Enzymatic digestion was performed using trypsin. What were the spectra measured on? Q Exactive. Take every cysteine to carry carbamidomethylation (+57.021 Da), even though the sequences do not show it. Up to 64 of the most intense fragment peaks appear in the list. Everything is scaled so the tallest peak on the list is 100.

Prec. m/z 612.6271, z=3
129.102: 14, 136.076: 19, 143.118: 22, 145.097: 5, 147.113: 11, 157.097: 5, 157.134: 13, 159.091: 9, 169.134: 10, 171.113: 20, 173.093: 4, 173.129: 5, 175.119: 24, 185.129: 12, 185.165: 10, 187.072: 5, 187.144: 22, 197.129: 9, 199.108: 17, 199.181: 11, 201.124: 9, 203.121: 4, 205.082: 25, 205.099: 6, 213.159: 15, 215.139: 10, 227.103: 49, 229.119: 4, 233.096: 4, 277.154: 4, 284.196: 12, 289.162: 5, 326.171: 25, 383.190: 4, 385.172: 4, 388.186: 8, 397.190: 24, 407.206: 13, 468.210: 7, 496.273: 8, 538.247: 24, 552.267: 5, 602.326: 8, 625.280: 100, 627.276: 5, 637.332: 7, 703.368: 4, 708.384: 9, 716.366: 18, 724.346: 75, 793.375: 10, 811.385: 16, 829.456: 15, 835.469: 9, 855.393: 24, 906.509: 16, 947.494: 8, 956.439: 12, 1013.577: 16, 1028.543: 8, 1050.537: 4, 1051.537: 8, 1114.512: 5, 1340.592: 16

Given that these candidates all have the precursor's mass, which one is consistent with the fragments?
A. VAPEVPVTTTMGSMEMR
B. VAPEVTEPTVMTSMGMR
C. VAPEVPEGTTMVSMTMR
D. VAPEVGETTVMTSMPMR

VAPEVPEGTTMVSMTMR, option C. Matched fragment ions of the b and y series: 4 for A, 4 for B, 11 for C and 4 for D.

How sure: 99%
What each peak is:
y5	625.280
y6	724.346
PEV internal	326.171
y7	855.393
y1	175.119
y4	538.247
a2	143.118
b2	171.113
y12	1340.592
y3	407.206
y8	956.439
b5	496.273
y10	1114.512
PEVPE internal	552.267
PEGT internal	385.172
VPEG internal	383.190